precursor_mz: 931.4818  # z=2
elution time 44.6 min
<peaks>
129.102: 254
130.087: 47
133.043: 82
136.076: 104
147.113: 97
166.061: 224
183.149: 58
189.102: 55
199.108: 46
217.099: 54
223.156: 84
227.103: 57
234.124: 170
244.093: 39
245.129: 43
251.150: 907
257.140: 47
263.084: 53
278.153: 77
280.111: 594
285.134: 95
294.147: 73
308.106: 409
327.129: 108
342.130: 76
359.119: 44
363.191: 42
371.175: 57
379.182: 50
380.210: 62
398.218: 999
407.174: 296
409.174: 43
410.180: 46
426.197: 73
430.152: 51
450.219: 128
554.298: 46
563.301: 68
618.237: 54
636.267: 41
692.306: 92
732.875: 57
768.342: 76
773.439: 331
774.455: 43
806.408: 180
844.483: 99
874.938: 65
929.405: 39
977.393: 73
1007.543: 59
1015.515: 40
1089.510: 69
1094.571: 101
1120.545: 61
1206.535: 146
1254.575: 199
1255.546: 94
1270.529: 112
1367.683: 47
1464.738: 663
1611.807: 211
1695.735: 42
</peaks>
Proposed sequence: IHFPLC[+57.0215]SYAPIISSEK - firm, 99%
Mods: carbamidomethylation on C6 | Elemental formula: C86H132N20O24S | Theoretical neutral mass: 1860.9444 Da | Share of listed intensity explained: 58% | Bond coverage: 12 of 15 | Protein match: Tubulin alpha chain (QR46_0176, A0A132P0L0) | Protein positions: 272-287 | Organism: Giardia duodenalis | Neutral mass: 1860.949 Da
Ion assignments:
147.113  y1
363.191  y3
450.219  y4
563.301  y5
773.439  y7
844.483  y8
1007.543  y9
1094.571  y10
1367.683  y12
1464.738  y13
732.875  y13++
1611.807  y14
806.408  y14++
874.938  y15++
251.150  b2
398.218  b3
1089.510  b9
129.102  y1-H2O
130.087  y1-NH3
380.210  b3-H2O
223.156  a2
245.129  int FP
257.140  int HF-CO
285.134  int HF
371.175  int PLC[+57.0215]
692.306  int PLC[+57.0215]SYA
133.043  imm. C(cam)
136.076  imm. Y

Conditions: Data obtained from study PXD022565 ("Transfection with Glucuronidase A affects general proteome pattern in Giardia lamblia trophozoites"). Derived from Giardia duodenalis assemblage B. Experimental condition: strain: WBC6; material: trophozoites; genotype: wild type (untransfected); medium: modified TYI-S-33. Digest: trypsin. Spectra from Q Exactive HF, fragmentation method HCD.